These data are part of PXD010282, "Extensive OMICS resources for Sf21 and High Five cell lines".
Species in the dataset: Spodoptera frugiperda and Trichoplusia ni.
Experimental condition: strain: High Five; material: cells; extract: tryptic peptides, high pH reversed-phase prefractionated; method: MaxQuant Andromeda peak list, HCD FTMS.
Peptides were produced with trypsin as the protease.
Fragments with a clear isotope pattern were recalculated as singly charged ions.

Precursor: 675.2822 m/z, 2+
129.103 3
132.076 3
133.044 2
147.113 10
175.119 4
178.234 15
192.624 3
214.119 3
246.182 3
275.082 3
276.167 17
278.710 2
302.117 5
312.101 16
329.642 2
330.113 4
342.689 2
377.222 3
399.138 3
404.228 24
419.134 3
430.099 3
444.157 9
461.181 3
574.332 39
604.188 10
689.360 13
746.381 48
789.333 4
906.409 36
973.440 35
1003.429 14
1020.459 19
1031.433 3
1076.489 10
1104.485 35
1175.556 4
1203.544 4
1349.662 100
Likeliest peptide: C(pyrocam)SVNC(cam)GDGIQTR (likely)
Observed mass: 1348.550 Da
Peak assignments: 133.044 (C(cam) immonium) | 175.119 (y(1)) | 214.119 (int. VN) | 275.082 (int. NC(cam)) | 276.167 (y(2)) | 302.117 (a(3)) | 312.101 (b(3)-H2O) | 330.113 (b(3)) | 404.228 (y(3)) | 444.157 (b(4)) | 461.181 (int. SVNC(cam)) | 574.332 (y(5)) | 604.188 (b(5)) | 689.360 (y(6)) | 746.381 (y(7)) | 906.409 (y(8)) | 1003.429 (y(9)-NH3) | 1020.459 (y(9))